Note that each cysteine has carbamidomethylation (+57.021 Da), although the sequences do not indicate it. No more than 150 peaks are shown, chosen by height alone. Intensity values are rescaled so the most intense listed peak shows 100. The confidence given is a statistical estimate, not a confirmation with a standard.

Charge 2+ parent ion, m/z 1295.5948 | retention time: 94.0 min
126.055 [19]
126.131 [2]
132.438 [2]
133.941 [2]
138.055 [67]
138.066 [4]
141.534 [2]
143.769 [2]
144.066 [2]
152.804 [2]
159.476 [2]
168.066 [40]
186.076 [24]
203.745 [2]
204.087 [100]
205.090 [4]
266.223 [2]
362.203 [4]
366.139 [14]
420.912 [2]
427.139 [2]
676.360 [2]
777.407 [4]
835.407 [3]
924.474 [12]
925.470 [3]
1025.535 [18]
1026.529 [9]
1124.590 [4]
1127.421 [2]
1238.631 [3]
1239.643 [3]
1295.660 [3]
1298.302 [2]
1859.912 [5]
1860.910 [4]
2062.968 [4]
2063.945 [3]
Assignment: GQSYSVN[Glycan:HexNAc2Hex2]VTFTSNIQSK (90%)
PTMs: an N-glycan of composition HexNAc2Hex2 on N7
Chemical formula: C108H172N24O49
Calculated monoisotopic mass: 2589.1705 Da
Error: +1.8 ppm
Share of listed intensity explained: 77%
Protein: NPC intracellular cholesterol transporter 2 (NPC2, P61916)
Location: 52-68
Ion assignments: 362.203 (y3 +QSK), 676.360 (y6 +SNI), 777.407 (y7 +T), 924.474 (y8 +F), 1124.590 (y10 +VT), 1238.631 (y11 +N), 138.055 (oxonium HexNAc fragment), 144.066 (oxonium HexNAc fragment), 168.066 (oxonium HexNAc-2H2O), 186.076 (oxonium HexNAc-H2O), 204.087 (oxonium HexNAc), 366.139 (oxonium HexHexNAc), 1859.912 (Y0), 2062.968 (Y1), 205.090 (oxonium HexNAc isotope), 925.470 (y8 isotope), 1239.643 (y11 isotope), 1860.910 (Y0 isotope)

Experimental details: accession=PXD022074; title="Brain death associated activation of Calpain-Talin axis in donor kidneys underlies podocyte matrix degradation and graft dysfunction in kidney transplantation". The origin of the sample is Homo sapiens. The protease here was trypsin. Data acquired on Q Exactive HF.